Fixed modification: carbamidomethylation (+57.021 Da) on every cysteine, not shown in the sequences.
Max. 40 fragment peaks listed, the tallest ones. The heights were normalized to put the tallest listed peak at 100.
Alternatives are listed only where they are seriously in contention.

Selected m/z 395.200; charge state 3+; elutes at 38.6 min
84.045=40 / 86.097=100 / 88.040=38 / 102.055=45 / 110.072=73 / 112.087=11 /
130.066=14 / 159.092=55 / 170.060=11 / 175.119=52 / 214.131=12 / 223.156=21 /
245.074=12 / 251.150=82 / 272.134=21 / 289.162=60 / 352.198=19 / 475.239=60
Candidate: HLTLDEWNR
Probability: 99%
Alternative assignments: none
Chemical formula: C52H78N16O16; Monoisotopic mass: 1182.5782 Da; Bond coverage: 5 of 8; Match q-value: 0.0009; Observed mass: 1182.578 Da; Order taken from the database: H1-L2, L4-E6
Ions assigned:
84.045=40 = immonium E-18 / 86.097=100 = immonium L/I / 88.040=38 = immonium D / 102.055=45 = immonium E / 110.072=73 = immonium H / 112.087=11 = immonium R-17 /
130.066=14 = ? / 159.092=55 = immonium W / 170.060=11 = ? / 175.119=52 = y1 / 214.131=12 = ? / 223.156=21 = a2 /
245.074=12 = int. DE / 251.150=82 = b2 / 272.134=21 = y2-17 / 289.162=60 = y2 / 352.198=19 = b3 / 475.239=60 = y3

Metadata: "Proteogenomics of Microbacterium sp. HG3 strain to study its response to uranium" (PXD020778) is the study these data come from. Taxon: Microbacterium sp. The digestion used trypsin. Tandem mass spectra were obtained on Q Exactive HF.